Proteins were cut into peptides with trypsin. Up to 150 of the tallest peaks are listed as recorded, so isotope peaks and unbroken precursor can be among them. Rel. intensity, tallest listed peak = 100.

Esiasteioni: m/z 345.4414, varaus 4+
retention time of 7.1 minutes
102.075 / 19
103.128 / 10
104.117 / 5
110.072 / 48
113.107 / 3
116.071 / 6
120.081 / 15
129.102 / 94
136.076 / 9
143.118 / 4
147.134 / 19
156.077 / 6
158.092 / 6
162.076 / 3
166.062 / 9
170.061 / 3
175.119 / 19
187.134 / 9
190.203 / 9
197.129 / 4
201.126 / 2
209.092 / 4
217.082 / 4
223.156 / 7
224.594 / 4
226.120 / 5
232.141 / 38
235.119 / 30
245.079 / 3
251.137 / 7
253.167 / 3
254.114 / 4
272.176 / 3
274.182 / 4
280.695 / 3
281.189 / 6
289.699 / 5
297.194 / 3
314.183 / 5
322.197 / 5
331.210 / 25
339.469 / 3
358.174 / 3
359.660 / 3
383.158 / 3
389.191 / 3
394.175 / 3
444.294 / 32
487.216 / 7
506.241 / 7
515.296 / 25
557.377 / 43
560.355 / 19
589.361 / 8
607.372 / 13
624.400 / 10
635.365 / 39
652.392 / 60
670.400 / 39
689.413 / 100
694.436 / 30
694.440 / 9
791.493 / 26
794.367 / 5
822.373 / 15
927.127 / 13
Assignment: NKDETPHIIVGR (firm)
Molecular formula: C59H99N19O19
Bond coverage: 9 of 11
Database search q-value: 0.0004
Order not fixed by the main ion series: N1-D3
Fragment assignments:
| m/z | ion |
|---|---|
| 110.072 | immonium H |
| 557.377 | y5 |
| 232.141 | y2 |
| 444.294 | y4 |
| 694.436 | y6 |
| 791.493 | y7 |
| 331.210 | y3 |
| 175.119 | y1 |
| 560.355 | internal-PHIIV |
| 822.373 | b7 |
| 487.216 | b4 |
| 158.092 | y1-NH3 |
| 226.120 | b2-NH3 |
| 314.183 | y3-NH3 |
| 358.174 | b3 |